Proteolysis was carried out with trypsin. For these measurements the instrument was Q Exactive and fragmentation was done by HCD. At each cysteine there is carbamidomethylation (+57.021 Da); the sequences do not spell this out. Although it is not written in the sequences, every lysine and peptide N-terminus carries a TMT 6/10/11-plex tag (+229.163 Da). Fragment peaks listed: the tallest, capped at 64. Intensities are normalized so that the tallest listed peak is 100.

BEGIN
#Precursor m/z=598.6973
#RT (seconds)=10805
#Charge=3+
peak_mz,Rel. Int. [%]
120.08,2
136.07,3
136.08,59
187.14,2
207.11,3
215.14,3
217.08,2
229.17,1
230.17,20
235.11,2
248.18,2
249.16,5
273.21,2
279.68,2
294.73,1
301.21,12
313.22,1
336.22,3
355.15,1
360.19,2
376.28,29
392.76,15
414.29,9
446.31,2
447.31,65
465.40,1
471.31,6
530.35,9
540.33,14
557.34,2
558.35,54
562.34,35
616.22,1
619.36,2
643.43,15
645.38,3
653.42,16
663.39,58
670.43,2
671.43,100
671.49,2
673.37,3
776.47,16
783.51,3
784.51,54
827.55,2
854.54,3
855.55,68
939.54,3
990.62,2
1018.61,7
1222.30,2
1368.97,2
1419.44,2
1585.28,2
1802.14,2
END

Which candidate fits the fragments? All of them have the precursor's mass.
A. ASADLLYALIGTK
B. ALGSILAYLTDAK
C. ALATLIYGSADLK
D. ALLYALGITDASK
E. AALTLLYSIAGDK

Answer: B, ALGSILAYLTDAK. Matched b and y fragment ions: 2 for A, 14 for B, 3 for C, 3 for D and 3 for E.

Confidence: 99%
Labelled peaks:
136.08 → immonium Y
187.14 → int. LT-CO
207.11 → int. AY-CO
215.14 → int. LT
217.08 → int. TD
230.17 → whole tag
235.11 → int. AY
273.21 → a1
301.21 → b1
376.28 → y1
414.29 → b2
447.31 → y2
471.31 → b3
530.35 → a4
540.33 → b4-H2O
558.35 → b4
562.34 → y3
643.43 → a5
645.38 → y4-H2O
653.42 → b5-H2O
663.39 → y4
671.43 → b5
776.47 → y5
784.51 → b6
827.55 → a7
855.55 → b7
939.54 → y6
990.62 → a8
1018.61 → b8